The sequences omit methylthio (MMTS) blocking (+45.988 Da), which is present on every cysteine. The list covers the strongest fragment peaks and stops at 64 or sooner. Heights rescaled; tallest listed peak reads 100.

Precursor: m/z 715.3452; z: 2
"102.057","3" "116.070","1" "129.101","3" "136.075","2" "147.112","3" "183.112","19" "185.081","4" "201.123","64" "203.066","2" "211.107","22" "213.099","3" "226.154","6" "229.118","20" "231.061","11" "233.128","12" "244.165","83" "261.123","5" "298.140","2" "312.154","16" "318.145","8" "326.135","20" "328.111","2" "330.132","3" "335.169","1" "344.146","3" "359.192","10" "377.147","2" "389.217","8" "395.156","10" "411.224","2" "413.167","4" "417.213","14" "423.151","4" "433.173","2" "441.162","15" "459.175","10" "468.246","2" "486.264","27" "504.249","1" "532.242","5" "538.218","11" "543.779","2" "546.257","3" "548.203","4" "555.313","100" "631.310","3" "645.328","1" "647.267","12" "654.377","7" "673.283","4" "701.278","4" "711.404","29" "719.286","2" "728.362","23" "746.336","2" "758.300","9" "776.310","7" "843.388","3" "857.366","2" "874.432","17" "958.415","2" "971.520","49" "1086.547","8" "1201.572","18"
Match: EVDDPYGVPVDPK, firm, 99%
Chemical formula: C64H96N14O23
Share of listed intensity explained: 81%
Bond coverage: 9 of 12
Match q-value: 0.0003
Protein: ShKT domain-containing protein (HPBE_LOCUS25670, A0A183GSK1)
Location: 110-122
Precursor neutral mass: 1428.676 Da
Matched peaks: y5 555.313; y2 244.165; a2 201.123; y9 971.520; y7 711.404; y9 2+ 486.264; b2-H2O 211.107; b3-H2O 326.135; b2 229.118; y11 1201.572; int PVD 312.154; b4-H2O 441.162; int PYGV 417.213; int PY-CO 233.128; int DD 231.061; b5-H2O 538.218; b4 459.175; y3 359.192; b7-H2O 758.300; y10 1086.547; int PYG 318.145; y6 654.377; b7 776.310; y2-H2O 226.154; int PY 261.123; b6-H2O 701.278; y1 147.112; b3 344.146; int VDD 330.132; y1-H2O 129.101; a1 102.057; int DPYG 433.173; int DDP 328.111; y10 2+ 543.779; int DD-CO 203.066; b8-H2O 857.366; Imm-Y 136.075; int VPVD 411.224; b6 719.286

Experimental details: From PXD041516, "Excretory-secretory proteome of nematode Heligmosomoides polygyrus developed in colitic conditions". The sample analysed here came from Heligmosomoides polygyrus bakeri. Sample details: material: excretory-secretory products; time: L4 stage (6 days post infection). Protein cleavage by trypsin. Tandem mass spectra were obtained on LTQ Orbitrap Elite.